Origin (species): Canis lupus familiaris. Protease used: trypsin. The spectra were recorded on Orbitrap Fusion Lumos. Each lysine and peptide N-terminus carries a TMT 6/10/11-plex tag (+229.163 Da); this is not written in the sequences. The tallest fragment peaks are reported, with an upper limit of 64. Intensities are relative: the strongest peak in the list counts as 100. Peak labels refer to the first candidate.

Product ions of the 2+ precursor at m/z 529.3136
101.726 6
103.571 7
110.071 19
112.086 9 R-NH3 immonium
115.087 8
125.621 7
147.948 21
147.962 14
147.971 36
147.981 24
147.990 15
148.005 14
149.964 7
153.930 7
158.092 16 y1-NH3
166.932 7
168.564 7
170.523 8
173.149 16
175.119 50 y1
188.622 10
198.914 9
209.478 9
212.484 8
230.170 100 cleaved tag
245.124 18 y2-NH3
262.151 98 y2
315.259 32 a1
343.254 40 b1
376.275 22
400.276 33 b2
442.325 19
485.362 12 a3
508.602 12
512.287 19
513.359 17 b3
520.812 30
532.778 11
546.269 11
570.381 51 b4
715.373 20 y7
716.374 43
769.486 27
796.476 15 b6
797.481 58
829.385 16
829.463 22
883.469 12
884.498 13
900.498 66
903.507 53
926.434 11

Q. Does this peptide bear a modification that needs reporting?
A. Negative.

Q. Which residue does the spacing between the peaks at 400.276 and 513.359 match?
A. That is a gap of 113.083, so it matches leucine or isoleucine (L/I) (residue mass 113.084).

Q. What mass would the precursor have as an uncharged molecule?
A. The expression (m/z − 1.00728) × 2 evaluates to 1056.613 Da.

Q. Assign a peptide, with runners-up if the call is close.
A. LGLGPESR (0.98)